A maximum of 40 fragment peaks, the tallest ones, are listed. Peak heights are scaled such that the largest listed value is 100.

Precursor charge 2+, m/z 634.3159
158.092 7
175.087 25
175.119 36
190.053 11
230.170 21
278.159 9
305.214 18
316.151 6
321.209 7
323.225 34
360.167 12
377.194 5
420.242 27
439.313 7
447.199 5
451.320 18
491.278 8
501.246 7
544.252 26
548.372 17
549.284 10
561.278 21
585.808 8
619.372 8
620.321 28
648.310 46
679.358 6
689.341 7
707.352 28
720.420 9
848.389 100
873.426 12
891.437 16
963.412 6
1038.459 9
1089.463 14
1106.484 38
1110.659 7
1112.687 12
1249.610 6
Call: [TMTpro]-DAESPSW[Oxidation]R, probability 0.90
Mods: a TMTpro tag on the N-terminus and oxidation on W7
Molecular formula: C48[13C]7H83N13[15N]2O19
Mass error: +0.6 ppm
Intensity explained: 59%
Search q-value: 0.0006
Source protein: Unconventional myosin-Ic (Myo1c, Q9WTI7)
Position in protein: 405-412
Protein's organism: Mus musculus
Residues the ladder does not order: P5-S6
Labelled peaks:
158.092: y1-NH3+
175.119: y1+
305.214: tag ion
360.167: y2-NH3+
377.194: y2+
420.242: b1+
447.199: y3-NH3+
491.278: b2+
544.252: y4-NH3+
561.278: y4+
620.321: b3+
648.310: y5+
679.358: a4+
689.341: b4-H2O+
707.352: b4+
848.389: y7+
873.426: b6-H2O+
891.437: b6+

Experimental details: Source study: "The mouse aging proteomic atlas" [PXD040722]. Sample: Mus musculus. The sample: strain: C57BL/6J; genotype: wild type; mixed in run: ages 6, 15, 24 and 30 months. Proteolysis was carried out with trypsin. Measured on Orbitrap Fusion Lumos.